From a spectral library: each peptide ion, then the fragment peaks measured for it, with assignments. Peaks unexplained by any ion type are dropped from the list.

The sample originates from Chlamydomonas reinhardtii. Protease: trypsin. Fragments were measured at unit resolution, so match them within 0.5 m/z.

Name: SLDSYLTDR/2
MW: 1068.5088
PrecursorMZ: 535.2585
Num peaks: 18
173.1 286 a2
201.1 237 b2
290.2 75 y2
316.1 136 b3
391.2 274 y3
403.2 78 b4
504.3 508 y4
505.2 138 y4 isotope
526.4 650 prec-H2O++
548.3 133 b5-H2O
661.4 84 b6-H2O
667.4 258 y5
668.5 71 y5 isotope
679.4 156 b6
754.4 301 y6
755.4 121 y6 isotope
869.4 999 y7
870.4 415 y7 isotope
Match confidence: almost certain

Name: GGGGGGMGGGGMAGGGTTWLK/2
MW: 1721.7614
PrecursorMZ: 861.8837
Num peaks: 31
446.2 155 y3 or a7
456.2 391 b7-H2O
513.2 158 b8-H2O
570.2 161 b9-H2O
627.3 145 b10-H2O
684.3 153 b11-H2O
705.5 131 y6
719.5 450 y16++
748.1 197 y17++
762.5 251 y7
776.6 130 y18++
804.9 224 y19++
815.3 344 b12-H2O
816.4 133 b12-H2O isotope
819.5 835 y8
820.5 309 y8 isotope
833.3 140 b12
852.8 390 prec-H2O++
890.6 532 y9
891.5 168 y9 isotope
904.5 153 b13
1021.6 180 y10
1078.5 223 y11
1079.4 154 y11 isotope
1135.6 251 y12
1136.6 144 y12 isotope
1192.6 371 y13
1193.7 186 y13 isotope
1249.7 999 y14
1250.7 406 y14 isotope
1576.8 137 b20
Match confidence: almost certain

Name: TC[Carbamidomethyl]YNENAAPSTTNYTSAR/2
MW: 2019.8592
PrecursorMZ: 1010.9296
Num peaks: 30
434.3 27 y4
597.4 16 y5
668.3 30 b5
711.4 33 y6
765.3 29 b6-NH3
782.4 22 b6
812.5 33 y7
813.4 19 y7 isotope
835.5 28 b7-H2O
836.3 68 b7-NH3
837.3 18 b7-NH3 isotope
853.5 52 b7
854.4 21 b7 isotope
880.5 29 y16++
906.4 76 b8-H2O
907.4 222 b8-NH3
913.5 34 y8
924.4 174 b8
925.4 38 b8 isotope
1079.6 30 y10-H2O
1097.7 999 y10
1098.7 317 y10 isotope
1168.6 243 y11
1169.6 99 y11 isotope
1239.7 62 y12
1240.6 30 y12 isotope
1353.8 75 y13
1354.7 31 y13 isotope
1482.8 24 y14
1587.7 18 b14
Match confidence: almost certain